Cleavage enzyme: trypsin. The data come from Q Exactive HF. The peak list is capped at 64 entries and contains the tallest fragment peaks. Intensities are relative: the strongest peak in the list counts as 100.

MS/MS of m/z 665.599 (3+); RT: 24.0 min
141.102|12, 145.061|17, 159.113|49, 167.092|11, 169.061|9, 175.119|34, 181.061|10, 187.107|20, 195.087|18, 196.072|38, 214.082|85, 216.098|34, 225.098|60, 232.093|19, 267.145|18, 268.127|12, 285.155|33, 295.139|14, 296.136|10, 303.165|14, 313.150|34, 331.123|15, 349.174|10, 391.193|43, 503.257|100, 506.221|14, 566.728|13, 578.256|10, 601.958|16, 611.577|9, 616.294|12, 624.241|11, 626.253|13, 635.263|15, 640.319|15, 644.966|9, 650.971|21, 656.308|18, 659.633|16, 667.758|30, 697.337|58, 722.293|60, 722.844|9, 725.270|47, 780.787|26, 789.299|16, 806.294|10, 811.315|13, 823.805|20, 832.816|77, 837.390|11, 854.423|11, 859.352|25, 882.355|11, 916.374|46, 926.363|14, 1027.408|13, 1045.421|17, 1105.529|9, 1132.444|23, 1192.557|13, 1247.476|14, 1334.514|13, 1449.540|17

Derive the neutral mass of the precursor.
The value is 1993.775 Da, the product of (m/z − 1.00728) and 3.

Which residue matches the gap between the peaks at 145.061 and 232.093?
The step is 87.032; serine (S) has residue mass 87.032 and matches it.

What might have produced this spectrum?
1) GSSVSQDSDSEGHSEDSER	confident, 99%

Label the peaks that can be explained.
175.119 y1; 391.193 y3; 506.221 y4; 635.263 y5; 722.293 y6; 859.352 y7; 916.374 y8; 1045.421 y9; 1132.444 y10; 566.728 y10^2; 1247.476 y11; 624.241 y11^2; 1334.514 y12; 667.758 y12^2; 1449.540 y13; 725.270 y13^2; 789.299 y14^2; 832.816 y15^2; 882.355 y16^2; 145.061 b2; 232.093 b3; 1027.408 y9-18; 780.787 y14-17^2; 823.805 y15-18^2; 214.082 b3-18; 313.150 b4-18; 159.113 internal SV-28; 167.092 internal GH-28; 187.107 internal SV; 195.087 internal GH; 216.098 internal SQ; 225.098 internal HS; 331.123 internal SQD

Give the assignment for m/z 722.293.
m/z 722.293 is identified as y6, representing the last 6 residues (SEDSER), charge 1+.

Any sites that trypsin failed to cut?
Zero missed sites.